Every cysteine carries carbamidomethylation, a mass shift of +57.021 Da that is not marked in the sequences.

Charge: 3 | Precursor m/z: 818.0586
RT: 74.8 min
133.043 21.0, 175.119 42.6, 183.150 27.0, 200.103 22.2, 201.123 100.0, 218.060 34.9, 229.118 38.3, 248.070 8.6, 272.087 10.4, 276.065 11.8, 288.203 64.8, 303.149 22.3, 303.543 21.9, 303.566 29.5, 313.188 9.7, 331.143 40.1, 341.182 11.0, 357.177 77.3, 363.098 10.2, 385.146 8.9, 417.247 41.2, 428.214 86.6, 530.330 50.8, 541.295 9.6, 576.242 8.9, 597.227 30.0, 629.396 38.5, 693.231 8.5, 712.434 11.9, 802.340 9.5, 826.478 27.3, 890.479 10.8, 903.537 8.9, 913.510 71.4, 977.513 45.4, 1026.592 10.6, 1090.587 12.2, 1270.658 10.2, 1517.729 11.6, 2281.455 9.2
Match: DLQAICGISCDELSNM(ox)VLELR 99%
Modified residues: oxidation on M16
Formula: C100H170N28O37S3
Theoretical neutral mass: 2451.1444 Da
Share of listed intensity explained: 82%
Cleavages seen: 12 of 20
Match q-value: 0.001
Protein's organism: Equus caballus
Neutral mass: 2451.154 Da
Ions assigned: {"C(cam) immonium": 133.043, "y1": 175.119, "int(QA)": 200.103, "a2": 201.123, "int(CG)": 218.060, "b2": 229.118, "int(SC)": 248.070, "int(CD)": 276.065, "y2": 288.203, "int(LQA)": 313.188, "int(ICG)": 331.143, "b3": 357.177, "int(SCD)": 363.098, "y3": 417.247, "b4": 428.214, "y4": 530.330, "b5": 541.295, "y5": 629.396, "y6-CH4SO": 712.434, "y7-CH4SO": 826.478, "y7": 890.479, "y8-CH4SO": 913.510, "y8": 977.513, "y9-CH4SO": 1026.592, "y9": 1090.587, "y11-CH4SO": 1270.658, "y13-CH4SO": 1517.729}

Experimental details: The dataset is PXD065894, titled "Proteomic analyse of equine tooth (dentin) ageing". Sample from Equus caballus. Recorded for this sample: material: dentin. Proteolytic enzyme: trypsin. Spectrometer: Q Exactive HF.